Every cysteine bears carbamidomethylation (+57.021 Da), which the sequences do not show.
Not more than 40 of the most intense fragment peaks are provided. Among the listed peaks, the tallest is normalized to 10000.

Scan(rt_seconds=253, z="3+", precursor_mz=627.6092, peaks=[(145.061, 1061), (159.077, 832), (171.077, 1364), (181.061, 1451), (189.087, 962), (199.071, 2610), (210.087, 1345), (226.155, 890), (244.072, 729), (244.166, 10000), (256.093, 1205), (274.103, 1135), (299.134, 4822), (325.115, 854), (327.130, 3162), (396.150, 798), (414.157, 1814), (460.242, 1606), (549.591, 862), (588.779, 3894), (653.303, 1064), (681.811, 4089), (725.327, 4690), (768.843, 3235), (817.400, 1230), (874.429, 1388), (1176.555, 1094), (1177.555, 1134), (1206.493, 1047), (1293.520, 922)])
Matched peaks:
244.166  y2
725.327  y16++
681.811  y15++
588.779  y13++
768.843  y17++
327.130  b4-H2O
199.071  b2-H2O
414.157  b5-H2O
460.242  y4
874.429  y9
817.400  y8
256.093  b3-H2O
274.103  b3
1177.555  y13 13C
1176.555  y13
653.303  y14++
145.061  int SG
189.087  a2
226.155  y2-H2O
159.077  int AS
Top hit: ESGASSGEGGSTGGGKDSEPK (confident, 99%)
Modifications: none; Theoretical neutral mass: 1879.8032 Da; Precursor mass error: +1.4 ppm; Share of listed intensity explained: 77%; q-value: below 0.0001; Protein match: Membrane protein (MXAN_6520, Q1CY80); Protein positions: 872-892; Taxon: Myxococcus xanthus; Precursor neutral mass: 1879.806 Da

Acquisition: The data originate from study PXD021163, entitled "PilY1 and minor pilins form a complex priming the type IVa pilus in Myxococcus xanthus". The sample originates from Myxococcus xanthus DK 1622. Cleaved with trypsin. The spectra were recorded on Q Exactive.